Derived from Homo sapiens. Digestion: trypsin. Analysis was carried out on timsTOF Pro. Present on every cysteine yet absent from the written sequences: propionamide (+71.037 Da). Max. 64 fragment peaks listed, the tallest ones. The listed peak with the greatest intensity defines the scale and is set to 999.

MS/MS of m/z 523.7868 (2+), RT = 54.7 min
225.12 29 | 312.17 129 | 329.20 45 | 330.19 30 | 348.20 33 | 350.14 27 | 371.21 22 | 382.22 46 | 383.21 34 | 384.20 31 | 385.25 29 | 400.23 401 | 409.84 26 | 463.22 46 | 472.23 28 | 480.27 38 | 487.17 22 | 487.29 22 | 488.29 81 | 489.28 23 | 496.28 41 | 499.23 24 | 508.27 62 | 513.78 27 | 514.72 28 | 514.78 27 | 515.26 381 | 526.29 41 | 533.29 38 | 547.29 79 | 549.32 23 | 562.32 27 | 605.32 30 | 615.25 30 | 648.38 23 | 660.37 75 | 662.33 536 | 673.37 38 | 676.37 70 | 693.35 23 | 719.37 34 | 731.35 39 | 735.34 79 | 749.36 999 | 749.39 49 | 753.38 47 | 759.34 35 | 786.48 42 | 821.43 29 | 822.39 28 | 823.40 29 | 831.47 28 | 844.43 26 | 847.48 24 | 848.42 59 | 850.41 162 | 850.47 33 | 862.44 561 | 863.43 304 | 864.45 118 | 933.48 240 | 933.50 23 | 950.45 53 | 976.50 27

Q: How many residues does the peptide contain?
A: 10 residues long.

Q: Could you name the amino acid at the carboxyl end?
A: Arginine [R].

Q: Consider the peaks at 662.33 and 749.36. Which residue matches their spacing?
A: It works out to 87.03, which fits serine (S) (residue mass 87.03).

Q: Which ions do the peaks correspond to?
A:
ion	m/z
y(4)+	400.23
y(5)+ +D	515.26
y(6)+ +F	662.33
y(7)+ +S	749.36
y(8)+ +L	862.44
y(9)+ +A	933.48
b(4)+	385.25
y(3)-NH3+	312.17
y(4)-NH3+	383.21
y(7)-H2O+	731.35
y(8)-H2O+	844.43
p-H2O++	514.78
int SFD	350.14
int LSFD	463.22

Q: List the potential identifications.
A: LALSFDAPGR - almost certain, 99%

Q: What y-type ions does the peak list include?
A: y4, y5, y6, y7, y8 and y9.